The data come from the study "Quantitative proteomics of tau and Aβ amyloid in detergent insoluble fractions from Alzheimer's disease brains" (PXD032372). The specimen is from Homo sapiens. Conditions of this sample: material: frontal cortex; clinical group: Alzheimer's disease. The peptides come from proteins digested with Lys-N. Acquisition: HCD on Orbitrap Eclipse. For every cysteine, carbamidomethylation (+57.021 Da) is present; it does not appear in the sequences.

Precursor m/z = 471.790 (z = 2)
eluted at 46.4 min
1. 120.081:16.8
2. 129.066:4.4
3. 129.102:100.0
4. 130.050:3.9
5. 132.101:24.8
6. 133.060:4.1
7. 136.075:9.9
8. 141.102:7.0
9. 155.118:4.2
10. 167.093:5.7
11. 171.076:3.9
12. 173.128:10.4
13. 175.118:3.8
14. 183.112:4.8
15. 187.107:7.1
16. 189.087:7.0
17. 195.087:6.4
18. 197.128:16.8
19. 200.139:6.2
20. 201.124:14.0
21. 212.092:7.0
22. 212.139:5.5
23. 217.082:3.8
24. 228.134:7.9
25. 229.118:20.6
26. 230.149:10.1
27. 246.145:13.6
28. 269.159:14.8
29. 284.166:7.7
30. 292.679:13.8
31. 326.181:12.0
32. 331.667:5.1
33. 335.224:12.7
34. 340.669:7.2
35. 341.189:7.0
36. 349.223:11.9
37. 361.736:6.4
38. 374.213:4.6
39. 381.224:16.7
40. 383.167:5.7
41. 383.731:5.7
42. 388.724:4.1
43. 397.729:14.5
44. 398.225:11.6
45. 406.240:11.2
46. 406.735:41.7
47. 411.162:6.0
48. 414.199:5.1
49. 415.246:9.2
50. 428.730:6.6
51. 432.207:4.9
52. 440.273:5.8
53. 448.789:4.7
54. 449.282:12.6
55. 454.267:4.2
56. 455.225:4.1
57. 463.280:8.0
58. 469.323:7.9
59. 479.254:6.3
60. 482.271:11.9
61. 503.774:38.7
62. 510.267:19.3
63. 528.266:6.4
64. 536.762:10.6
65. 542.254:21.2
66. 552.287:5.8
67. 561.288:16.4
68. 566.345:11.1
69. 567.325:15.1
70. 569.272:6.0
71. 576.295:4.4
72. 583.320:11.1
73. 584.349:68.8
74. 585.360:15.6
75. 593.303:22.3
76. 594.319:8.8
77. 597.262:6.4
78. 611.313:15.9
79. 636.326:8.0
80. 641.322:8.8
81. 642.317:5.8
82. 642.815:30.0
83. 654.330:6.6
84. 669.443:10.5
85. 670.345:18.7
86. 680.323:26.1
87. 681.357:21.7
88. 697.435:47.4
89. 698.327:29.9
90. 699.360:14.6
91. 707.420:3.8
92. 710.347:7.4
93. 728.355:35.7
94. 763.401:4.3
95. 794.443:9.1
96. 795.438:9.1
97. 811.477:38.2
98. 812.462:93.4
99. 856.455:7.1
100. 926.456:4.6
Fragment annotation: y1 = 132.10, y2-H2O = 228.13, y2-NH3 = 229.12, y2 = 246.15, b5-NH3 2+ = 284.17, b5 2+ = 292.68, b6 2+ = 349.22, b7-NH3 2+ = 397.73, b7 2+ = 406.24, precursor-NH3 2+ = 463.28, b4 = 469.32, b5-H2O = 566.35, b5-NH3 = 567.33, b5 = 584.35, a6 = 669.44, b6 = 697.44, b7-NH3 = 794.44, b7 = 811.48
Best hit: KRALDLNL [0.95]
Modified residues: none; Share of listed intensity explained: 25%; Cleavages seen: 4 of 7; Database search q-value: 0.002; Protein: Cytochrome b-c1 complex subunit 7 (UQCRB, P14927); Protein positions: 64-71; Species: Homo sapiens